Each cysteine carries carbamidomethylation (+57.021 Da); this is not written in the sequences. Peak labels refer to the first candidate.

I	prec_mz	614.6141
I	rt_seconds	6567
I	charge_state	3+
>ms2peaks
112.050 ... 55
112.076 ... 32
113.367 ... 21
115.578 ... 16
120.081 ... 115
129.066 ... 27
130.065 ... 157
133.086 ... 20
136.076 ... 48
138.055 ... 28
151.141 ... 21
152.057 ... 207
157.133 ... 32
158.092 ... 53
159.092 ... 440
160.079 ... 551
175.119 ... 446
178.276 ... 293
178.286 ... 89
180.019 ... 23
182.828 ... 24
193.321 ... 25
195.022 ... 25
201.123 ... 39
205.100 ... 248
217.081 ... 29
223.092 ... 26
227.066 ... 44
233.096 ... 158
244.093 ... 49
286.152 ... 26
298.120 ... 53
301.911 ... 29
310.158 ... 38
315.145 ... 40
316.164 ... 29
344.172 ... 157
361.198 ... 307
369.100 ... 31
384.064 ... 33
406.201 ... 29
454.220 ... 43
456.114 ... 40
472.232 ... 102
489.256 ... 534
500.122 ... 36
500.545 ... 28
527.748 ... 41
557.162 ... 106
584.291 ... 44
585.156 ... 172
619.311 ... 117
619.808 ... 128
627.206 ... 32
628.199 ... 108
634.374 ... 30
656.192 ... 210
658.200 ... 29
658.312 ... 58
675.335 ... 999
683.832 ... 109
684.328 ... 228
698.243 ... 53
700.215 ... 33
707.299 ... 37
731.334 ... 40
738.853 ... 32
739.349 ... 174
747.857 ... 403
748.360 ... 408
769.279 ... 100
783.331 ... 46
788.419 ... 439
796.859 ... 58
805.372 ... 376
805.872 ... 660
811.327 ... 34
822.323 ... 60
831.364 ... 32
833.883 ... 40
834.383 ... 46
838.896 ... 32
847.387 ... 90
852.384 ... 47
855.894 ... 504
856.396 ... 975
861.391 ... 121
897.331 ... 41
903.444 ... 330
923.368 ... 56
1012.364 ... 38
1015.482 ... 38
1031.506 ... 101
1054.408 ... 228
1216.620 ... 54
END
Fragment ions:
  175.119 y1 +R
  361.198 y2 +W
  489.256 y3 +Q
  675.335 y4 +W
  788.419 y5 +L
  903.444 y6 +D
  1031.506 y7 +Q
  683.832 y10++ +E(+21.98)AI
  747.857 y11++ +Q
  805.372 y12++ +D
  855.894 y13++ +T
  233.096 b2 +MT
  627.206 b5 +DQE(+21.98)
  698.243 b6 +A
  811.327 b7 +I
  1054.408 b9 +QD
  158.092 y1-NH3
  344.172 y2-NH3
  472.232 y3-NH3
  658.312 y4-NH3
  738.853 y11-H2O++
  739.349 y11-NH3++
  796.859 y12-NH3++
  847.387 y13-NH3++
  205.100 a2
  783.331 a7
  217.081 internal-TD
  244.093 internal-DQ
  315.145 internal-WQ
  159.092 imm. W
  748.360 y11++ isotope
  805.872 y12++ isotope
  856.396 y13++ isotope
Rank 1: MTDQEAIQDLWQWR plus a sodium ion in place of a proton (+21.982 Da), site not determined
ID confidence: high, 90%
Competing matches: n/a
Source protein: Nucleophosmin (Npm1, Q61937)
Location: 276-289
Measured neutral mass: 1840.820 Da

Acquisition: Sample organism: Mus musculus. Proteolysis: trypsin. Spectra were recorded on LTQ Orbitrap using HCD fragmentation.